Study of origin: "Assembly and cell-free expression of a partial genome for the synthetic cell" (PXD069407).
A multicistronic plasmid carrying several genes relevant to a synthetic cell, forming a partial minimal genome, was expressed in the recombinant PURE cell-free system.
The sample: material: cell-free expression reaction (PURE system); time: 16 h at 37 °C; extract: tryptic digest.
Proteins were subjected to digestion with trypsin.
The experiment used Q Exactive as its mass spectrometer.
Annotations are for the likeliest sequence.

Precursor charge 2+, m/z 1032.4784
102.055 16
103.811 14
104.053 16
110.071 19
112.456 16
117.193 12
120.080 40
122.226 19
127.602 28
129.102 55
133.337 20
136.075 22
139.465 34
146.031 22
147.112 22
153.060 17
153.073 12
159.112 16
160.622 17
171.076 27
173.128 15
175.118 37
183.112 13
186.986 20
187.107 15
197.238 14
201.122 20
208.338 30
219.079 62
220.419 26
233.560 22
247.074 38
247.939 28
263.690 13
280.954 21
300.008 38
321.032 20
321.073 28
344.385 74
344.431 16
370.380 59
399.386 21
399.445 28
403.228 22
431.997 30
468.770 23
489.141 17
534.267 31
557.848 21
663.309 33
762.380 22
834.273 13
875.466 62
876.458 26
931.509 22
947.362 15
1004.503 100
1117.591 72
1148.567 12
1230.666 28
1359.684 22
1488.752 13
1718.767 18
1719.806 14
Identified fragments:
  175.118 y1 +R
  403.228 y3 +EV
  534.267 y4 +M
  663.309 y5 +E
  762.380 y6 +V
  875.466 y7 +L
  1004.503 y8 +E
  1117.591 y9 +L
  1230.666 y10 +L
  1488.752 y12 +EE
  247.074 b2 +DM
  834.273 b7
  947.362 b8 +L
  219.079 a2
  489.141 internal-DDEE
  102.055 immonium E
  104.053 immonium M
Proposed sequence: DMVDDEELLELVEMEVR
Match confidence: near certain, 99%
Other contenders: -
Calculated monoisotopic mass: 2062.9439 Da; Bonds covered: 11 of 16; Precursor neutral mass: 2062.942 Da; Residues the ladder does not order: D1-M2, V3-D5, E15-V16